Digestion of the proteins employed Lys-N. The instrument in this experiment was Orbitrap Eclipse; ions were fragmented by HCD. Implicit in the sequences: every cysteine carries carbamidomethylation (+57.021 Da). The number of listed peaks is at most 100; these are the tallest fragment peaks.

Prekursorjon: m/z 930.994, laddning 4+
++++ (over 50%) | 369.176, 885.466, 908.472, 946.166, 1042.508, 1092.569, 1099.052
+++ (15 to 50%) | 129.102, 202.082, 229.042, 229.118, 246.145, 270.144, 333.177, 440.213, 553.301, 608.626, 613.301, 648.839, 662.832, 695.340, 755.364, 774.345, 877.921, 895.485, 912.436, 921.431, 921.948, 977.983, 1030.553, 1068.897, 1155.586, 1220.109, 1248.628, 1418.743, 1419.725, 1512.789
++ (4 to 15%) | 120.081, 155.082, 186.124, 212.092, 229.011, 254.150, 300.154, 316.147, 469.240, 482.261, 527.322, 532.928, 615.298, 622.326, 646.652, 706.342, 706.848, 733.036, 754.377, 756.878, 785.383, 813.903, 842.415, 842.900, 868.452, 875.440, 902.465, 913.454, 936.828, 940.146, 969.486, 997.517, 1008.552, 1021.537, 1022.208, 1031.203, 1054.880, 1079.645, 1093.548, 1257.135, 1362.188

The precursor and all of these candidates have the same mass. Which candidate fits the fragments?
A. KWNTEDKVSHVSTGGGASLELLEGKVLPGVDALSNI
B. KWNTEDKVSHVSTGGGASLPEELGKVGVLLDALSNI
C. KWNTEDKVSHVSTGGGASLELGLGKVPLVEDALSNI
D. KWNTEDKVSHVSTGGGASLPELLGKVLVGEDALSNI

KWNTEDKVSHVSTGGGASLELLEGKVLPGVDALSNI, option A. Totals of matched b and y ions: 31 for A, 17 for B, 21 for C and 17 for D.

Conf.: confident
Annotation:
m/z 155.082: int(PG)
m/z 186.124: int(GK)
m/z 202.082: int(SN)
m/z 229.118: y2-NH3+
m/z 246.145: y2+
m/z 254.150: int(PGV)
m/z 300.154: int(LEG)
m/z 316.147: y3-NH3+
m/z 333.177: y3+
m/z 369.176: int(PGVD)
m/z 440.213: int(PGVDA)
m/z 553.301: int(PGVDAL)
m/z 613.301: b10++
m/z 615.298: y6-NH3+
m/z 662.832: b11++
m/z 695.340: b20+++
m/z 706.342: b12++
m/z 706.848: b12++ 13C
m/z 733.036: b21+++
m/z 756.878: b13++
m/z 774.345: b6+
m/z 785.383: b14++
m/z 813.903: b15++
m/z 842.415: b16++
m/z 868.452: y9-NH3+
m/z 875.440: b25+++
m/z 877.921: b17++
m/z 885.466: y9+
m/z 908.472: b26+++
m/z 912.436: b18-H2O++
m/z 921.431: b18++
m/z 946.166: b27+++
m/z 969.486: b19-NH3++
m/z 977.983: b19++
m/z 997.517: b29+++
m/z 1021.537: y31+++
m/z 1030.553: b30+++
m/z 1042.508: b20++
m/z 1068.897: b31+++
m/z 1092.569: b32+++
m/z 1099.052: b21++
m/z 1155.586: b22++
m/z 1220.109: b23++
m/z 1248.628: b24++
m/z 1362.188: b26++
m/z 1418.743: b27++